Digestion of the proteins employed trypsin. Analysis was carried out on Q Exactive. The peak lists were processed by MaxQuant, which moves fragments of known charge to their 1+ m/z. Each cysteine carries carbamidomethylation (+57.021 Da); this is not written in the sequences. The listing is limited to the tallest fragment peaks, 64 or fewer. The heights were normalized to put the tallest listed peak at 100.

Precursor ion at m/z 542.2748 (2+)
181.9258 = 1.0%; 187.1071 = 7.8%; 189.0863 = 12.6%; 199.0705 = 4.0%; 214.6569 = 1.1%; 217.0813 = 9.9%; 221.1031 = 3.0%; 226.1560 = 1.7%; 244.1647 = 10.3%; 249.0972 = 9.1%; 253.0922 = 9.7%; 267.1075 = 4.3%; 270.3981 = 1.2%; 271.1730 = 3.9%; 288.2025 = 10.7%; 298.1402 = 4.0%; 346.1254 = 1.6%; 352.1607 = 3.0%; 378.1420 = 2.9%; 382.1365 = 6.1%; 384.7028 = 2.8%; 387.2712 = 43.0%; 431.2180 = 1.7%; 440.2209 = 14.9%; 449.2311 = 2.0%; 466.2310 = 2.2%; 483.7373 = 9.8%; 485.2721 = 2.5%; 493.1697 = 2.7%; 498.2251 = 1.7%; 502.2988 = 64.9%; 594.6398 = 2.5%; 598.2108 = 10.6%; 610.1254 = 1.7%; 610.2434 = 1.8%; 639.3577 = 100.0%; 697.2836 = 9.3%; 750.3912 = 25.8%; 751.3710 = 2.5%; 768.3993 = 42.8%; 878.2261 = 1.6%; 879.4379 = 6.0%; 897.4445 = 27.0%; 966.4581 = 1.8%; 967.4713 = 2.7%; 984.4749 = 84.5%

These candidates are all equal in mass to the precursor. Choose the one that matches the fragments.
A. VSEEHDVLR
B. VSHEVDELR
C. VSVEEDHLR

It is A, VSEEHDVLR. Ion types: b and y; matched: 11 for A, 5 for B and 5 for C.

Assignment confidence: confident
Labelled peaks: 187.1071 b2; 189.0863 internal SE-CO; 199.0705 internal SE-H2O; 217.0813 internal SE; 249.0972 internal EH-H2O; 253.0922 internal HD; 267.1075 internal EH; 271.1730 y2-NH3; 288.2025 y2; 298.1402 b3-H2O; 346.1254 internal SEE; 352.1607 internal HDV; 382.1365 internal EHD; 384.7028 y6 2+; 387.2712 y3; 440.2209 y7-H2O 2+; 449.2311 y7 2+; 483.7373 y8-H2O 2+; 485.2721 y4-NH3; 502.2988 y4; 639.3577 y5; 697.2836 b6; 750.3912 y6-H2O; 751.3710 y6-NH3; 768.3993 y6; 879.4379 y7-H2O; 897.4445 y7; 966.4581 y8-H2O; 984.4749 y8